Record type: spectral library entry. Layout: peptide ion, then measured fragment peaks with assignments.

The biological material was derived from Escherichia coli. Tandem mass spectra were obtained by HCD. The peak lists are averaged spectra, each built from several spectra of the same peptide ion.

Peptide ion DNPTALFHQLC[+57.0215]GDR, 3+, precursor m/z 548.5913
120.081(60) <imm(F)>
129.103(39)
130.087(15)
131.082(32)
136.076(100)
143.118(14)
147.113(26)
155.082(19)
157.134(15)
159.077(31)
171.113(24)
171.149(20)
175.119(67) <y1>
183.149(16)
185.056(35)
185.129(16)
185.165(39)
193.097(15)
195.040(17)
199.108(14)
199.181(26)
201.124(32)
207.113(55)
213.051(19) <b2-NH3>
213.160(29)
215.139(18)
219.150(16)
227.139(16)
227.175(19)
229.118(22)
230.077(23) <b2>
232.141(17)
235.107(36)
270.145(15) <internal PTA>
272.160(40)
282.109(18)
288.203(14)
301.188(22)
303.145(30)
369.194(20)
384.201(16)
386.214(65)
443.203(27) <y7 2+>
507.197(18) <y4>
516.267(18)
516.735(15) <y8 2+>
580.279(21)
592.294(19)
608.798(19) <y10 2+>
620.282(30) <y5>
644.327(14)
659.322(22) <y11 2+>
686.399(18)
688.341(13)
707.849(19) <y12 2+>
748.340(35) <y6>
792.410(23)
802.401(29)
863.448(36)
885.400(33) <y7>
917.425(29)
1032.469(21) <y8>
1046.465(35)
1159.550(14)
Confidence: 0.99